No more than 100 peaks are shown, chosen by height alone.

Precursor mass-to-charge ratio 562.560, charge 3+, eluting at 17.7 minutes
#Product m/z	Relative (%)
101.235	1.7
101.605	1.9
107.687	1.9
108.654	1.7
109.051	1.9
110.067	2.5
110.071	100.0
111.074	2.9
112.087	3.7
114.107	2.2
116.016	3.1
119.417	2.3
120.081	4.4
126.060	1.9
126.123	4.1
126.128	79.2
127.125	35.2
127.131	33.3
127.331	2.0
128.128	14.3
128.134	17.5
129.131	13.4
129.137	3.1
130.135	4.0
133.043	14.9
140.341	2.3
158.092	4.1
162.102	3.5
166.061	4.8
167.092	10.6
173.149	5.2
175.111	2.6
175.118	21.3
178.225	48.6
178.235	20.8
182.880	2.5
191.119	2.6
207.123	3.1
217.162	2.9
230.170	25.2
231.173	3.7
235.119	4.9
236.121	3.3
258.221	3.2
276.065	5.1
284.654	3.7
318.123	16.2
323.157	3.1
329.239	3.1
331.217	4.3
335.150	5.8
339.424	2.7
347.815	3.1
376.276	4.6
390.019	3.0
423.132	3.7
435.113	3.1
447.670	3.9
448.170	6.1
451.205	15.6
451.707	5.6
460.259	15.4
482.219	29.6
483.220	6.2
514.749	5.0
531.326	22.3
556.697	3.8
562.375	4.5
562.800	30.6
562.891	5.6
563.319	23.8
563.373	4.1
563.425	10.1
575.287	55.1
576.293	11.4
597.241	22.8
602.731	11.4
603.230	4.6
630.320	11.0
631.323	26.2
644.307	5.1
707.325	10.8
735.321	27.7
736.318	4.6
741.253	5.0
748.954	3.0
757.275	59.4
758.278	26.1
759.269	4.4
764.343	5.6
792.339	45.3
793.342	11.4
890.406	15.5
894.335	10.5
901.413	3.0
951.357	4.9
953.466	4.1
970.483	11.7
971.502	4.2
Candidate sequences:
  [+229.1629]-TEDC[+57.0215]GHC[+57.0215]DFC[+57.0215]R (confidence 0.99)
Chemical formula: C63[13C]4H101N20[15N]O24S3
Calculated monoisotopic mass: 1684.6595 Da
Protein match: CXXC-type zinc finger protein 1 (Cxxc1, F7EKZ5)
Location: 183-193
Organism: Rattus norvegicus
Observed mass: 1684.658 Da
Residues whose order the peaks leave open: none
Peak identities: {"110.071": "imm(H)", "111.074": "imm(H) iso1", "112.087": "imm(R-17)", "120.081": "imm(F)", "126.123": "reporter", "126.128": "reporter", "127.125": "reporter", "127.131": "reporter", "128.128": "reporter", "128.134": "reporter", "129.131": "reporter", "129.137": "reporter", "130.135": "reporter", "133.043": "imm(C(cam))", "158.092": "y1-17", "175.118": "y1", "230.170": "whole tag", "231.173": "whole tag iso1", "276.065": "internal DC[+57.0215]", "318.123": "y2-17", "331.217": "b1", "335.150": "y2", "423.132": "internal C[+57.0215]DF", "447.670": "y6^2", "460.259": "b2", "482.219": "y3", "483.220": "y3 iso1", "575.287": "b3", "576.293": "b3 iso1", "597.241": "y4", "602.731": "b8^2", "603.230": "b8^2 iso1", "707.325": "a4", "735.321": "b4", "736.318": "b4 iso1", "757.275": "y5", "758.278": "y5 iso1", "764.343": "a5", "792.339": "b5", "793.342": "b5 iso1", "894.335": "y6", "951.357": "y7"}

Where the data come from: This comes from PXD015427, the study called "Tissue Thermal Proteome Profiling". The sample was sourced from Rattus norvegicus. The peptides come from proteins digested with trypsin. Mass spectrometer Q Exactive, fragmentation HCD.